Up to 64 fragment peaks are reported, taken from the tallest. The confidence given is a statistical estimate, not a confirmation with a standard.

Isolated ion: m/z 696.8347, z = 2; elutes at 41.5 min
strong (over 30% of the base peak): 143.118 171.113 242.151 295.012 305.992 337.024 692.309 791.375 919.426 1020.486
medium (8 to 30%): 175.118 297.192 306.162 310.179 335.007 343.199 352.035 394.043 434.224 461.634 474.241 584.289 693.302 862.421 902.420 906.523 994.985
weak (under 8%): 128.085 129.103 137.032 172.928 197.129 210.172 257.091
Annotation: y1+ +R (175.118), y2+ +M (306.162), y3+ +Q (434.224), y5+ +Q[Deamidated]E (692.309), y6+ +V (791.375), y7+ +A (862.421), y8+ +G (919.426), y9+ +T (1020.486), b2+ +GL (171.113), b3+ +A (242.151), b5+ +MT (474.241), y8-NH3+ (902.420), b7-H2O+ (584.289), a2+ (143.118)
Proposed peptide: GLAMTGAVQ[Deamidated]EQMR - fair, 70%; GLAMTGAVQEQ[Deamidated]MR - speculative, 25%
Same sequence; the site is what is uncertain.
Protein's organism: Homo sapiens

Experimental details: The sample under study is from Homo sapiens. Fragmentation: HCD.